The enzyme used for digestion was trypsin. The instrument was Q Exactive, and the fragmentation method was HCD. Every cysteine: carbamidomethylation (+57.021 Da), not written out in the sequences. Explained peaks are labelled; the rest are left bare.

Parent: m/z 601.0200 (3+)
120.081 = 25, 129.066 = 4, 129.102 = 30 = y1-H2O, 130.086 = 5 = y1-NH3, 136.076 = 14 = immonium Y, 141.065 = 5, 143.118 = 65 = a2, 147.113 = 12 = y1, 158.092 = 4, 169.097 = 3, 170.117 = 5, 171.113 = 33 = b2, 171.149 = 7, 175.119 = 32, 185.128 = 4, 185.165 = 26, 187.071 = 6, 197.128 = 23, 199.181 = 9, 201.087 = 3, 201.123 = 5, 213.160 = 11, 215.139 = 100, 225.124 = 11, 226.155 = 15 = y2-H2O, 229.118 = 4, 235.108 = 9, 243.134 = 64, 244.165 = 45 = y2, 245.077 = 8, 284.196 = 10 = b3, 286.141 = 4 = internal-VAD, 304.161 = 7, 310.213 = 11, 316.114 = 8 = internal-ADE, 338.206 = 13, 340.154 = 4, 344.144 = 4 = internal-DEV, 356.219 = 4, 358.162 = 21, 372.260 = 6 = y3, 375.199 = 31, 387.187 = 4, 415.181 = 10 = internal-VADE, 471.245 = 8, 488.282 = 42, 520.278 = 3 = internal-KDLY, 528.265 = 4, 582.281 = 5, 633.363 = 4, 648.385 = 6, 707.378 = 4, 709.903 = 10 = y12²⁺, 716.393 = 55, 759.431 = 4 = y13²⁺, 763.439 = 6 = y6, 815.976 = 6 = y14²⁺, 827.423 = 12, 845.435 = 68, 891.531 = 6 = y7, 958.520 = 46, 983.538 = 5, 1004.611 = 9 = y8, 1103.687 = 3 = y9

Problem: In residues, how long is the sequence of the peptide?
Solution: Residue count: 16.

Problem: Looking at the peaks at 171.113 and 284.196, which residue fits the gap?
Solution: The spacing comes out at 113.083. That corresponds to leucine or isoleucine (L/I), residue mass 113.084.

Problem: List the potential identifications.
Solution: AVLVADEVLKDLYKPK
Estimated probability: 99%
Other contenders: none

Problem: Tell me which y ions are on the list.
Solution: y1, y2, y3, y6, y7, y8, y9, y12, y13 and y14.

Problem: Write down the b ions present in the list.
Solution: b2 and b3.

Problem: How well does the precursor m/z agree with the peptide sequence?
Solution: The mass error is -0.8 ppm, as the calculated m/z is 601.0205.